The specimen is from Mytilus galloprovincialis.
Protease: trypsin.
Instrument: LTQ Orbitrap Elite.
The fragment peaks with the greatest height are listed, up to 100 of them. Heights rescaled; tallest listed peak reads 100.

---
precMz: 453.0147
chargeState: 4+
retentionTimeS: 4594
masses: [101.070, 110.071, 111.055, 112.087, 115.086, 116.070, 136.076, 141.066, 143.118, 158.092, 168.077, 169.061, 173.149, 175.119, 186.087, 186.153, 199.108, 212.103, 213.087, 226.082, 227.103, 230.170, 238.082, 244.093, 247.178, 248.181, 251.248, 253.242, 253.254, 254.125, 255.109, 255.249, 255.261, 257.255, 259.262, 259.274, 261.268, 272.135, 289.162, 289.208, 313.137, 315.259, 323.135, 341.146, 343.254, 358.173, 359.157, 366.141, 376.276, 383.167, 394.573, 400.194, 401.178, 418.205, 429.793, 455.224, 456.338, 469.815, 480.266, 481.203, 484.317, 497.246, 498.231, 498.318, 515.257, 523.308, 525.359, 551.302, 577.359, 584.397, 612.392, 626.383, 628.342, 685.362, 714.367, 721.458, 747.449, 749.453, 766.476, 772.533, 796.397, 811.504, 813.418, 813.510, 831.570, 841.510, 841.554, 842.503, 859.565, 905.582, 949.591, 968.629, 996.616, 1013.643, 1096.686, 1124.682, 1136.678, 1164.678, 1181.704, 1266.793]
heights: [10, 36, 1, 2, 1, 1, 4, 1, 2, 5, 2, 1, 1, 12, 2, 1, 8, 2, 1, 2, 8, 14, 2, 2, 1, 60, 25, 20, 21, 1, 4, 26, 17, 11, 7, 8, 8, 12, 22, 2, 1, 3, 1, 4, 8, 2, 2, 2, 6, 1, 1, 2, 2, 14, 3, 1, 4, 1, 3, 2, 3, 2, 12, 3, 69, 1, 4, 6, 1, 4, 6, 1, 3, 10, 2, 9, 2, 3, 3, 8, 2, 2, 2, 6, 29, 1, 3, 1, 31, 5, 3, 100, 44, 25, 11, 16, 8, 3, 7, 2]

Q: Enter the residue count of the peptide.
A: It has 14 residues.

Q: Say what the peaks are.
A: [(101.070, "imm(Q)"), (110.071, "imm(H)"), (112.087, "imm(R-NH3)"), (158.092, "y1-NH3"), (175.119, "y1"), (230.170, "intact tag"), (272.135, "y2-NH3"), (289.162, "y2"), (323.135, "int. PEN-H2O"), (341.146, "int. PEN"), (400.194, "y3-H2O"), (401.178, "y3-NH3"), (418.205, "y3"), (497.246, "y4-H2O"), (498.231, "y4-NH3"), (515.257, "y4"), (628.342, "y5"), (685.362, "y6"), (796.397, "y7-NH3"), (813.418, "y7")]

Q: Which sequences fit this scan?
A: TK(tmt)LLSSHQGLPENR
Confidence in the match: 0.99

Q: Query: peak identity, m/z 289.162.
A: m/z 289.162, ion y2, the last 2 residues (NR), charge 1+.